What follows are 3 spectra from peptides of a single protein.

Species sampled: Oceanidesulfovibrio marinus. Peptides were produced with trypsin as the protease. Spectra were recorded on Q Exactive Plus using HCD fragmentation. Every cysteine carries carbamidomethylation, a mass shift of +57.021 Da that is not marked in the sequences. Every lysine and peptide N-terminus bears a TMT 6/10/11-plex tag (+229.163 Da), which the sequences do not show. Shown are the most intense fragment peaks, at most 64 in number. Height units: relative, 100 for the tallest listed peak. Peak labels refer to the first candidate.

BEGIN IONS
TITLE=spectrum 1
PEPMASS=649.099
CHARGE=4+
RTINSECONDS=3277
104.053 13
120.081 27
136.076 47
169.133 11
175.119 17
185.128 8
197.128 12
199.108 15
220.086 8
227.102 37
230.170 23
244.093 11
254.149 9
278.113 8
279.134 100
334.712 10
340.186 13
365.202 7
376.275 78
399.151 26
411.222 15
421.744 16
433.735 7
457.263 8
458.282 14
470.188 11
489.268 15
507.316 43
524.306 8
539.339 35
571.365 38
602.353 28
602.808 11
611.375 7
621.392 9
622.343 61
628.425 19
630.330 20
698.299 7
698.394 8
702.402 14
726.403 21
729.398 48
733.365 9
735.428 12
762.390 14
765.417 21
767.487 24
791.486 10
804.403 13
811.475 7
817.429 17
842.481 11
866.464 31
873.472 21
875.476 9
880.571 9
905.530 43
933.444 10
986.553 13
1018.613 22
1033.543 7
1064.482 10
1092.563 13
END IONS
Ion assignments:
y(1) +K 376.275
y(2) +M 507.316
y(3) +D 622.343
y(4) +L 735.428
y(9)²⁺ 602.808
b(2) +QM 489.268
b(3) +I 602.353
b(4) +Y 765.417
b(5) +T 866.464
b(7) +PE 1092.563
int GDA 244.093
int PEI 340.186
int PEGD 399.151
int PEIA 411.222
int PEGDA 470.188
int PEIAL 524.306
imm(M) 104.053
imm(Y) 136.076
cleaved tag 230.170
Candidate sequences:
* QMIYTPEIALPEGDALDMK [secure, 99%]

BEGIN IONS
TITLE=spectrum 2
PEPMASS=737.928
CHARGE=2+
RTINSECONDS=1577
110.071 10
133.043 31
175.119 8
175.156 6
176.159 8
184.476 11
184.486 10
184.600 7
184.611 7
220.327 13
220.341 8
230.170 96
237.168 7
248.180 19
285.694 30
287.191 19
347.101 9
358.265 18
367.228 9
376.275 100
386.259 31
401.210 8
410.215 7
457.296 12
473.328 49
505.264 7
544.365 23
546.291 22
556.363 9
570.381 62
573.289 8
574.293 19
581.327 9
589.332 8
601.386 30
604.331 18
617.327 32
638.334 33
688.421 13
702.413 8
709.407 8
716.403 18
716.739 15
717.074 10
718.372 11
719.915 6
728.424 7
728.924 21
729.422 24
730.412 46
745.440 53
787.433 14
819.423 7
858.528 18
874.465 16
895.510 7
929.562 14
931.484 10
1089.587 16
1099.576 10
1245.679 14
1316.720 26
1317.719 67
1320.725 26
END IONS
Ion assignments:
y(1) +K 376.275
y(3) +PA 544.365
y(4) +G 601.386
y(5) +S 688.421
y(6) +G 745.440
y(7) +L 858.528
y(8) +A 929.562
y(9) +C 1089.587
b(1) +G 287.191
b(2) +V 386.259
b(3) +C 546.291
b(4) +A 617.327
b(5) +L 730.412
b(6) +G 787.433
b(7) +S 874.465
b(8) +G 931.484
b(10) +PA 1099.576
a(2) 358.265
a(4) 589.332
a(5) 702.413
precursor-H2O²⁺ 728.924
imm(C(cam)) 133.043
cleaved tag 230.170
precursor-H2O²⁺ M+1 729.422
Candidate sequences:
* GVCALGSGPAK [secure, 99%]

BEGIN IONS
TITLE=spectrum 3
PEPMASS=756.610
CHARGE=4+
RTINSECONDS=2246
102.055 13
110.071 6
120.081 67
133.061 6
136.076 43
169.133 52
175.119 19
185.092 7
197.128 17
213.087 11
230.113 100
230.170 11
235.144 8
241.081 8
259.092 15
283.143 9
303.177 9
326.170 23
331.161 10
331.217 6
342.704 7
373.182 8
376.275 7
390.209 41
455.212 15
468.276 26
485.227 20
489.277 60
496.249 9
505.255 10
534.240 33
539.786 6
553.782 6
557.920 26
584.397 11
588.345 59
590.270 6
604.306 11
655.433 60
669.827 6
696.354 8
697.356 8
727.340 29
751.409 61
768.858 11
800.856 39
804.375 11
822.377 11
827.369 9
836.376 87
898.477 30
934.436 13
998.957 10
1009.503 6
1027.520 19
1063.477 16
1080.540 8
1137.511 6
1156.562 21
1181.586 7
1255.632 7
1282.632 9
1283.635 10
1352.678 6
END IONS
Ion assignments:
y(1) +R 175.119
y(2) +Q 303.177
y(3) +S 390.209
y(4) +V 489.277
y(5) +V 588.345
y(6) +Y 751.409
y(7) +F 898.477
y(8) +E 1027.520
y(9) +E 1156.562
y(10) +V 1255.632
y(11) +P 1352.678
b(1) +T 331.217
b(2) +H 468.276
b(8)²⁺ 553.782
b(9)²⁺ +T 604.306
b(10)²⁺ +M 669.827
b(11)²⁺ +D 727.340
b(11)³⁺ 485.227
b(12)²⁺ +M[Oxidation] 800.856
b(12)³⁺ 534.240
b(13)²⁺ +A 836.376
b(13)³⁺ 557.920
b(14)³⁺ +P 590.270
b(15)²⁺ +V 934.436
b(16)²⁺ +E 998.957
b(17)²⁺ +E 1063.477
y(3)-NH3 373.182
y(8)-H2O 1009.503
y(8)-H2O²⁺ 505.255
b(13)-H2O²⁺ 827.369
int PV-CO 169.133
int PV 197.128
int EE-H2O 241.081
int EE 259.092
int PVE 326.170
int PVEE 455.212
imm(E) 102.055
imm(H) 110.071
imm(F) 120.081
imm(Y) 136.076
cleaved tag 230.170
Candidate sequences:
* THPFEAGHTMDM[Oxidation]APVEEFYVVSQR [secure, 98%]

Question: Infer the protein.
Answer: DUF4198 domain-containing protein (DQK91_18590, A0A6P1ZCS2).

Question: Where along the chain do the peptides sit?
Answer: QMIYTPEIALPEGDALDMK (23-41), THPFEAGHTMDMAPVEEFYVVSQR (45-68), GVCALGSGPAK (242-252).

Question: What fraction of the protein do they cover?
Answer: 20% of the protein: 54 of 273 residues.